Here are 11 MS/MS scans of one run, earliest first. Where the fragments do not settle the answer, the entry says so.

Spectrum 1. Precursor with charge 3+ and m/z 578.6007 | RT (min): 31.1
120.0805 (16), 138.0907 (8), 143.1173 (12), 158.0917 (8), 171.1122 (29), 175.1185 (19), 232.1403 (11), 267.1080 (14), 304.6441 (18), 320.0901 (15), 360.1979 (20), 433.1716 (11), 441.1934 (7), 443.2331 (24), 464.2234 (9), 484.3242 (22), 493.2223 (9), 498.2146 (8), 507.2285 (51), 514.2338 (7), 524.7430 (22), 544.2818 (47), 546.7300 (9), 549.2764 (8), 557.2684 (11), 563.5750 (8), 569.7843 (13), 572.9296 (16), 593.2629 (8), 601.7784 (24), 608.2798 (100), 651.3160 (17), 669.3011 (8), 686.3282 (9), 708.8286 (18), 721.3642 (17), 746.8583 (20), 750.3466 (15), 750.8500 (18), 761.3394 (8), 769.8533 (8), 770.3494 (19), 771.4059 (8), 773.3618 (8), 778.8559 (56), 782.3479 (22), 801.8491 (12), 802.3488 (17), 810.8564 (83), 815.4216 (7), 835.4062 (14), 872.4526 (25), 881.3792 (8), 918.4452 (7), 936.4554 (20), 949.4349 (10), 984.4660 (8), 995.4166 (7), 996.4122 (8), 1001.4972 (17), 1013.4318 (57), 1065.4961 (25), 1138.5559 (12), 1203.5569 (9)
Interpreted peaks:
mz,ion
175.1185,y1
232.1403,y2
360.1979,y3
507.2285,y4
608.2798,y5
304.6441,y5^2
721.3642,y6
835.4062,y7
936.4554,y8
1065.4961,y9
601.7784,y10^2
651.3160,y11^2
708.8286,y12^2
782.3479,y13^2
810.8564,y14^2
171.1122,b2
433.1716,b4
669.3011,b6
1013.4318,b9
158.0917,y1-NH3
443.2331,y4-CH4SO
544.2818,y5-CH4SO
771.4059,y7-CH4SO
872.4526,y8-CH4SO
918.4452,y8-H2O
1001.4972,y9-CH4SO
524.7430,y9-NH3^2
1138.5559,y10-CH4SO
569.7843,y10-CH4SO^2
593.2629,y10-NH3^2
750.3466,y13-CH4SO^2
778.8559,y14-CH4SO^2
801.8491,y14-H2O^2
802.3488,y14-NH3^2
514.2338,b5-H2O
881.3792,b8-H2O
441.1934,b8-H2O^2
949.4349,b9-CH4SO
995.4166,b9-H2O
996.4122,b9-NH3
498.2146,b9-H2O^2
143.1173,a2
557.2684,prec-CH4SO^3
572.9296,prec-NH3^3
267.1080,int HE
320.0901,int GM[Oxidation]D
750.8500,y13-CH4SO^2+i
Peptide matches:
* LGM[Oxidation]DVHETNITM[Oxidation]QGR: 0.99
Elemental formula: C69H116N22O26S2

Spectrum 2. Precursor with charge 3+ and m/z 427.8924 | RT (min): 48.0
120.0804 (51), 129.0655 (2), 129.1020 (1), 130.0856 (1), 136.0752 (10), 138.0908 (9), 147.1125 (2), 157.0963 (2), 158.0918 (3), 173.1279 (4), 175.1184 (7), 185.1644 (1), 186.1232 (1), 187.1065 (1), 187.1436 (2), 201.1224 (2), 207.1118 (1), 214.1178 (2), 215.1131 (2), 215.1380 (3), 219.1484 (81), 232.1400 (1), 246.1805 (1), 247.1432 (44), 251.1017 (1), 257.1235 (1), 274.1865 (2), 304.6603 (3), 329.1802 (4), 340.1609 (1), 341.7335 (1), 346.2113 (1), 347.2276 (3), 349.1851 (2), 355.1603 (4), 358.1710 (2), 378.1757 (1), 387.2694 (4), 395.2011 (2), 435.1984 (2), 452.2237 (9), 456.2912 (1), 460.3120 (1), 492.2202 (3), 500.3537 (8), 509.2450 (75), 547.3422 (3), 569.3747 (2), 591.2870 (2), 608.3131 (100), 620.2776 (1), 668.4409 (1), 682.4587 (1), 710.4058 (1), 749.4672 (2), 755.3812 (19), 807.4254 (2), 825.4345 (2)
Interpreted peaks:
mz,ion
147.1125,y1
246.1805,y2
347.2276,y3
460.3120,y4
547.3422,y5
710.4058,y6
825.4345,y7
129.0655,b2
257.1235,b3
358.1710,b4
129.1020,y1-H2O
130.0856,y1-NH3
807.4254,y7-H2O
340.1609,b4-H2O
136.0752,Imm-Y
Peptide matches:
* AGQTVDYSITVK: 0.90
Elemental formula: C56H92N14O20

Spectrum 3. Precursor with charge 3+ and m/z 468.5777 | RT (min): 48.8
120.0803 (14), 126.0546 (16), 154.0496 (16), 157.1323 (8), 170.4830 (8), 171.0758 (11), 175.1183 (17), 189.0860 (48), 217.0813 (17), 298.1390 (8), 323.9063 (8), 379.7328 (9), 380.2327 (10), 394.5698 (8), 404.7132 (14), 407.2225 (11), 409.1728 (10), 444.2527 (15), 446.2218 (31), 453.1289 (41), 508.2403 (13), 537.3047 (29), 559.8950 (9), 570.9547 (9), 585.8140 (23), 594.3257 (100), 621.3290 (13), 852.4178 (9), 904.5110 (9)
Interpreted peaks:
mz,ion
175.1183,y1
594.3257,y11^2
217.0813,b2
585.8140,y11-NH3^2
189.0860,a2
Peptide matches:
* DTSRAASLLDQAR: 0.60
* other: 0.40

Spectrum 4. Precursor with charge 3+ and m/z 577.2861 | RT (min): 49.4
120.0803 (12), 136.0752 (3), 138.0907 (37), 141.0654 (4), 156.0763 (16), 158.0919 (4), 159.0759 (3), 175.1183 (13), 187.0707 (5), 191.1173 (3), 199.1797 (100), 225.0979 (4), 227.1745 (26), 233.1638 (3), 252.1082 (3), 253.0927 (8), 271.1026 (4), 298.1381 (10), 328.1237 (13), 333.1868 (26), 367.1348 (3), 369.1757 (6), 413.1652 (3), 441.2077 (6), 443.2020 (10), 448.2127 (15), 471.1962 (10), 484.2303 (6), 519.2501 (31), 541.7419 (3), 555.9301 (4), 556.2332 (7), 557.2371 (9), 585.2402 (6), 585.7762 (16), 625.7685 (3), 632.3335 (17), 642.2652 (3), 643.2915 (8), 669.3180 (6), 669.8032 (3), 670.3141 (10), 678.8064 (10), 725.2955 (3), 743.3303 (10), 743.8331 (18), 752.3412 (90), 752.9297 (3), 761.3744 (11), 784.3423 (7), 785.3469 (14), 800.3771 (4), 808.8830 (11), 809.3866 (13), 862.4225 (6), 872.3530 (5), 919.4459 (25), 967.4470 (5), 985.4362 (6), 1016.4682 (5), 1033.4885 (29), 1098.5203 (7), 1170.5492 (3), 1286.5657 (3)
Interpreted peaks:
mz,ion
175.1183,y1
333.1868,y3
448.2127,y4
519.2501,y5
632.3335,y6
761.3744,y7
862.4225,y8
919.4459,y9
1033.4885,y10
1170.5492,y11
585.7762,y11^2
643.2915,y12^2
678.8064,y13^2
752.3412,y14^2
808.8830,y15^2
227.1745,b2
1098.5203,b10
158.0919,y1-NH3
1016.4682,y10-NH3
669.8032,y13-H2O^2
743.3303,y14-H2O^2
743.8331,y14-NH3^2
800.3771,y15-NH3^2
199.1797,a2
141.0654,int GT-H2O
159.0759,int GT
187.0707,int AD
225.0979,int DH-CO
252.1082,int HN
253.0927,int DH
367.1348,int DHN
471.1962,int FADH
120.0803,Imm-F
809.3866,y15^2+i
Peptide matches:
* IIFADHNGTEIADSAR: 0.99
Elemental formula: C74H116N22O26

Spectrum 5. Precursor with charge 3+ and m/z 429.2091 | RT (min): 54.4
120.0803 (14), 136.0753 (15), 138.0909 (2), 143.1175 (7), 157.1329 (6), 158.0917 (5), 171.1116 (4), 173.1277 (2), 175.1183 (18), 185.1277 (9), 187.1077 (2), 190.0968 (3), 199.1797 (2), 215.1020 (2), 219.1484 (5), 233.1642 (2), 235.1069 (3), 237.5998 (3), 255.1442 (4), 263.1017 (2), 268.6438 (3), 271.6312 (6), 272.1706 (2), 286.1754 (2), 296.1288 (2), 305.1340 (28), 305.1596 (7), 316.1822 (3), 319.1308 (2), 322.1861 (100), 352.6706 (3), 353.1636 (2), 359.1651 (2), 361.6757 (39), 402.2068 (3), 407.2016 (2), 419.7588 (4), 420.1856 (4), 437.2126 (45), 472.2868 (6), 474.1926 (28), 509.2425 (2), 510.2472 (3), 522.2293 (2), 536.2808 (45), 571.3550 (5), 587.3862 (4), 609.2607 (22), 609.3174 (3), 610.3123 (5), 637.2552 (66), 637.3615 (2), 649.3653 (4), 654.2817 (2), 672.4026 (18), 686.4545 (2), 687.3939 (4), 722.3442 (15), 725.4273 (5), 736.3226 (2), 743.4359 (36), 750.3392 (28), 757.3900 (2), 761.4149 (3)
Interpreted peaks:
mz,ion
175.1183,y1
322.1861,y2
437.2126,y3
536.2808,y4
268.6438,y4^2
649.3653,y5
359.1651,b3
474.1926,b4
237.5998,b4^2
637.2552,b5
319.1308,b5^2
750.3392,b6
158.0917,y1-NH3
305.1596,y2-NH3
420.1856,y3-NH3
316.1822,y5-H2O^2
609.2607,a5
722.3442,a6
187.1077,int VD-CO
215.1020,int VD
235.1069,int DF-CO
263.1017,int DF
120.0803,Imm-F
136.0753,Imm-Y
Peptide matches:
* SDRDYIVDFR: 0.99
Elemental formula: C56H84N16O19

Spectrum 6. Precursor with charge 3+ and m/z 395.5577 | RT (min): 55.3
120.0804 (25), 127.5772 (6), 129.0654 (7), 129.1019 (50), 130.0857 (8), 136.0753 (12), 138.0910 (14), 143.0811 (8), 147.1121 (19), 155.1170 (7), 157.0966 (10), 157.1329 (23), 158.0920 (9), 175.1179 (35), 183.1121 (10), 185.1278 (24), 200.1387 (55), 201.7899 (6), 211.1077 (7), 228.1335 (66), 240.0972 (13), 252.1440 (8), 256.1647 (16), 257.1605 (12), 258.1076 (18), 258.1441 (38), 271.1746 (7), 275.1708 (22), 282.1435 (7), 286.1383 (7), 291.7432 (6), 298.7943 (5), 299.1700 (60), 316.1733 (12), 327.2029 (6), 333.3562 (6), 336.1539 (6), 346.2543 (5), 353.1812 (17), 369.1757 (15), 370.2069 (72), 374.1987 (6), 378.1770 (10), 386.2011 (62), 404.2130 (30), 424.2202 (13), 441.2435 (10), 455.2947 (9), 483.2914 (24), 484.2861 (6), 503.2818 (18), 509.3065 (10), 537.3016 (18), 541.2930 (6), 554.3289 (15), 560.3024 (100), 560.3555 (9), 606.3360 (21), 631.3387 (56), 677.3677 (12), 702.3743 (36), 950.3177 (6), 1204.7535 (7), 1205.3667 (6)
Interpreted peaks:
mz,ion
147.1121,y1
275.1708,y2
138.0910,y2^2
404.2130,y3
503.2818,y4
252.1440,y4^2
560.3024,y5
631.3387,y6
316.1733,y6^2
702.3743,y7
228.1335,b2
299.1700,b3
370.2069,b4
483.2914,b5
554.3289,b6
129.1019,y1-H2O
130.0857,y1-NH3
257.1605,y2-H2O
258.1441,y2-NH3
386.2011,y3-H2O
211.1077,b2-NH3
282.1435,b3-NH3
353.1812,b4-NH3
537.3016,b6-NH3
200.1387,a2
271.1746,a3
455.2947,a5
129.0654,int AG
143.0811,int AA
157.0966,int GV
157.1329,int LA-CO
185.1278,int LA
240.0972,int EQ-H2O
256.1647,int LAA
258.1076,int EQ
286.1383,int GVE
327.2029,int AAIA
Peptide matches:
* NLAAIAAGVEQK: 0.99
Elemental formula: C51H89N15O17

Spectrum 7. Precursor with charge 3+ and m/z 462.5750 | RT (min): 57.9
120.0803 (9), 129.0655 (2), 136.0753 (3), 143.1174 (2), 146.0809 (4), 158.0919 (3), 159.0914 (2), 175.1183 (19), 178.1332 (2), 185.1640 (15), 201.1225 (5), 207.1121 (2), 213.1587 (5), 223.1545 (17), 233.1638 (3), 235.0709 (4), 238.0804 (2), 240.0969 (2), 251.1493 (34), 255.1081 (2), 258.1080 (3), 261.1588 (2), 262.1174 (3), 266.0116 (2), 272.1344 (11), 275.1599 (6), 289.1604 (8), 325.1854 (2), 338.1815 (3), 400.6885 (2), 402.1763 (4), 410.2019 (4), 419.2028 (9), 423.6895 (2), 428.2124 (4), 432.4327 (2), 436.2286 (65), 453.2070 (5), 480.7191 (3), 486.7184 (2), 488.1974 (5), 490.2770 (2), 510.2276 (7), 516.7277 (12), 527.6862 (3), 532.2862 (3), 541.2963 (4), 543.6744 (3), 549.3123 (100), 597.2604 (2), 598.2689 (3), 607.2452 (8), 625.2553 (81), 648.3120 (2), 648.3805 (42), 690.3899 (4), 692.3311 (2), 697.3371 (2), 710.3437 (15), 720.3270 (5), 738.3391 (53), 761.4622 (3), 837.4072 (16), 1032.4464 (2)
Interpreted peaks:
mz,ion
175.1183,y1
289.1604,y2
436.2286,y3
549.3123,y4
275.1599,y4^2
648.3805,y5
761.4622,y6
251.1493,b2
338.1815,b3
453.2070,b4
510.2276,b5
625.2553,b6
738.3391,b7
837.4072,b8
419.2028,b8^2
158.0919,y1-NH3
272.1344,y2-NH3
532.2862,y4-NH3
607.2452,b6-H2O
720.3270,b7-H2O
410.2019,b8-H2O^2
223.1545,a2
597.2604,a6
710.3437,a7
185.1640,int IV-CO
201.1225,int LS
213.1587,int IV
233.1638,int IF-CO
261.1588,int IF
262.1174,int FN
120.0803,Imm-F
Peptide matches:
* HLSDGDIVIFNR: 0.99
Elemental formula: C61H96N18O19

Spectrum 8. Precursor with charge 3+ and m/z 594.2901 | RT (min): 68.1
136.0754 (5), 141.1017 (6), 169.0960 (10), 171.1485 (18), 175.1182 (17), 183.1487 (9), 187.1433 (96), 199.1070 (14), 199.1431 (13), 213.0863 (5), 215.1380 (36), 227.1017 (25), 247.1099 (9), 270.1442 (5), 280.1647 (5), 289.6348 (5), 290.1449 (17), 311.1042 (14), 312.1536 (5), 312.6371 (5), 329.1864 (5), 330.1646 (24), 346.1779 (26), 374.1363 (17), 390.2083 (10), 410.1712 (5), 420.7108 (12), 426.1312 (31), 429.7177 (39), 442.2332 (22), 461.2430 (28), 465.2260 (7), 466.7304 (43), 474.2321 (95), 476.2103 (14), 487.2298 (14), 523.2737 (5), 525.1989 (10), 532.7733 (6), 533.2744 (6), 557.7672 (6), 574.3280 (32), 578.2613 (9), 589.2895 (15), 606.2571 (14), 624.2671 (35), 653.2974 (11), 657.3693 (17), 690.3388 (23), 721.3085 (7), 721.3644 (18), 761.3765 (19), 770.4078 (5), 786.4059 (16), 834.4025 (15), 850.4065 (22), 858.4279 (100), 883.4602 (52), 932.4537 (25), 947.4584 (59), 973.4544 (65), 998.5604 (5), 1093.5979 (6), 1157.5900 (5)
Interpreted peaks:
mz,ion
175.1182,y1
390.2083,y3
461.2430,y4
574.3280,y5
721.3644,y6
850.4065,y7
947.4584,y8
474.2321,y8^2
1157.5900,y10
199.1431,b2
346.1779,b3
624.2671,b5
834.4025,b7
657.3693,y6-CH4SO
786.4059,y7-CH4SO
883.4602,y8-CH4SO
442.2332,y8-CH4SO^2
465.2260,y8-H2O^2
1093.5979,y10-CH4SO
606.2571,b5-H2O
770.4078,b7-CH4SO
171.1485,a2
374.1363,int PEM[Oxidation]
410.1712,int VM[Oxidation]Y
426.1312,int M[Oxidation]YD
525.1989,int VM[Oxidation]YD
136.0754,Imm-Y
Peptide matches:
* VVM[Oxidation]YDPLPEM[Oxidation]LANTR: 0.99
Elemental formula: C77H125N19O25S2

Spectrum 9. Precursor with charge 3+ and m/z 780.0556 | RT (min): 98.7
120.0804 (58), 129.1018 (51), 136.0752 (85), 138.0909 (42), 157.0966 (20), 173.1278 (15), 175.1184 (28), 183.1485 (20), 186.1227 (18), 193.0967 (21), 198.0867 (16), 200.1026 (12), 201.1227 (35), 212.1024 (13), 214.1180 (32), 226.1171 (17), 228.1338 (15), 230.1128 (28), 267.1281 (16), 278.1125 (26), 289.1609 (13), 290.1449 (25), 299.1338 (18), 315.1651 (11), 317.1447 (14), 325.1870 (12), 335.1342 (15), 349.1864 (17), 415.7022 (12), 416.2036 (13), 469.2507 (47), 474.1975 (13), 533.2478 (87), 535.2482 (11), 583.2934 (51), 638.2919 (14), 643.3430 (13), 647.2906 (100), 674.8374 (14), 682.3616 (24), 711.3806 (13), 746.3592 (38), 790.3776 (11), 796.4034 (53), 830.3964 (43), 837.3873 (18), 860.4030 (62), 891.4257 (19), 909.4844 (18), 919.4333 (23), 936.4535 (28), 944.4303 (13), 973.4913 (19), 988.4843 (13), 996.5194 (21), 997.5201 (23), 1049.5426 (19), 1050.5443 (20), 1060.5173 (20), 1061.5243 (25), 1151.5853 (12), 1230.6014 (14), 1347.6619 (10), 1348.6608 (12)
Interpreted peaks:
mz,ion
175.1184,y1
533.2478,y4
267.1281,y4^2
647.2906,y5
746.3592,y6
860.4030,y7
973.4913,y8
1060.5173,y9
157.0966,b2
214.1180,b3
638.2919,b6
837.3873,b8
936.4535,b9
1049.5426,b10
469.2507,y4-CH4SO
583.2934,y5-CH4SO
682.3616,y6-CH4SO
796.4034,y7-CH4SO
909.4844,y8-CH4SO
996.5194,y9-CH4SO
474.1975,b5-NH3
919.4333,b9-NH3
1347.6619,b13-H2O
1348.6608,b13-NH3
129.1018,a2
186.1227,a3
173.1278,int SL-CO
200.1026,int AQ
201.1227,int SL
212.1024,int NP
228.1338,int QV
230.1128,int TQ
278.1125,int YN
299.1338,int TQS-H2O
315.1651,int SLN
317.1447,int TQS
335.1342,int GYN
120.0804,Imm-F
136.0752,Imm-Y
997.5201,y9-CH4SO+i
1050.5443,b10+i
1061.5243,y9+i
Peptide matches:
* GVGYNFAQVLTQSLNVNPNM[Oxidation]R: 0.99
Elemental formula: C101H160N30O32S

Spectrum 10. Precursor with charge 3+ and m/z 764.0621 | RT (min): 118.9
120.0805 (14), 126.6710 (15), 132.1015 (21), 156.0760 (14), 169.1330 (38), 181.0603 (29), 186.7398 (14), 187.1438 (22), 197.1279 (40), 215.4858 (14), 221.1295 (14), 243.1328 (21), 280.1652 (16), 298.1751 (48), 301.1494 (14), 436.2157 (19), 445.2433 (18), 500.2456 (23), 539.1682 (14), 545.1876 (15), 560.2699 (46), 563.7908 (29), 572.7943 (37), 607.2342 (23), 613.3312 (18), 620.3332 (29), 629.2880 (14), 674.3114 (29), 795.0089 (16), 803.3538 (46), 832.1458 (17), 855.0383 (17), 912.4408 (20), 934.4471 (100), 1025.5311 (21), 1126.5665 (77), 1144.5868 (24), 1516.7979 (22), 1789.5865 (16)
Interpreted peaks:
mz,ion
132.1015,y1
934.4471,y8
301.1494,b4
500.2456,b6
613.3312,b7
1144.5868,b12
243.1328,y2-H2O
912.4408,b10-H2O
1025.5311,b11-H2O
1126.5665,b12-H2O
280.1652,int PVT-H2O
298.1751,int PVT
445.2433,int PVTF
560.2699,int PVTFD
674.3114,int PVTFDN
120.0805,Imm-F
Peptide matches:
* AAGTAQIESTLTLVPVTFDNEI: 0.90
Elemental formula: C101H164N24O36

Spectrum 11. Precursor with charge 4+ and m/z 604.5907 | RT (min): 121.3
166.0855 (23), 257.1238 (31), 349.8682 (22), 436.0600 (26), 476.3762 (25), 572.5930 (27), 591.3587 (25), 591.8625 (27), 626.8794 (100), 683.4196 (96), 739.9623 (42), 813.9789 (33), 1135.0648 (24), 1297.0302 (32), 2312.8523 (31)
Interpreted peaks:
mz,ion
591.3587,y9^2
626.8794,y10^2
683.4196,y11^2
739.9623,y12^2
591.8625,y9^2+i
Peptide matches:
* M[Oxidation]IESSILM[Oxidation]IIAVFVYRKLTR: 0.60
* other: 0.40

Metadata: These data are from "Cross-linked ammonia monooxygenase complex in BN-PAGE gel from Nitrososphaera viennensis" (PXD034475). The sample was taken from Nitrososphaera viennensis EN76. Experimental condition: strain: EN76; material: membrane protein complex (ammonia monooxygenase band); treatment: DSSO cross-linking; medium: freshwater medium with ammonium chloride and pyruvate, continuous culture; extract: DDM membrane extract, BN-PAGE band 7. Enzyme: trypsin. The fragmentation method was HCD, and the measurements were made on Q Exactive HF.